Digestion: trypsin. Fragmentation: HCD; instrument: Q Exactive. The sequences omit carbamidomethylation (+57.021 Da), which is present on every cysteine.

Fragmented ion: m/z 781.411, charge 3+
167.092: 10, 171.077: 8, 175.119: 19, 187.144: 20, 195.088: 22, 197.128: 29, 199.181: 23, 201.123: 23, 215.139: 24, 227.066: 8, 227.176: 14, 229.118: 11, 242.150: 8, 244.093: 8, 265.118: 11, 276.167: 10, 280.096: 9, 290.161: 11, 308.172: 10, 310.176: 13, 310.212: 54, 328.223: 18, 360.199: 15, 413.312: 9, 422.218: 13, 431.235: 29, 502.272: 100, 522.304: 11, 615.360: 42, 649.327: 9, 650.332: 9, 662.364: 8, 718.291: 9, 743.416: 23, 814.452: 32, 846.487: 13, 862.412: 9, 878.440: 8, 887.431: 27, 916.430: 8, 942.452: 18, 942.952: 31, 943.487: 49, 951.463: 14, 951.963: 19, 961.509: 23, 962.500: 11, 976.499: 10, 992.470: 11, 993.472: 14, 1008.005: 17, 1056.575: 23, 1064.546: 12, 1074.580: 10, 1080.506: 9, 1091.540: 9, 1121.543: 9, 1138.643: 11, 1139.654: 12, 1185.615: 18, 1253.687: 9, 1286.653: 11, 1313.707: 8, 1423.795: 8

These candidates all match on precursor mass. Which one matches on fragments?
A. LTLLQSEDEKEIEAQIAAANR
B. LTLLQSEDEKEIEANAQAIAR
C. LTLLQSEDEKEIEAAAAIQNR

A, i.e. LTLLQSEDEKEIEAQIAAANR.

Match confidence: 99%
Assigned peaks: y1 = 175.12 | y3 = 360.20 | y4 = 431.24 | y5 = 502.27 | y6 = 615.36 | y7 = 743.42 | y8 = 814.45 | y9 = 943.49 | y10 = 1056.58 | y11 = 1185.62 | y12 = 1313.71 | y16++ = 887.43 | y17++ = 951.46 | y18++ = 1008.01 | y19++ = 1064.55 | b2 = 215.14 | b3 = 328.22 | b11 = 1286.65 | y17-H2O++ = 942.45 | y17-NH3++ = 942.95 | b2-H2O = 197.13 | b3-H2O = 310.21 | a2 = 187.14 | internal-LL-CO = 199.18 | internal-LL = 227.18 | internal-LQ = 242.15 | y17++ M+1 = 951.96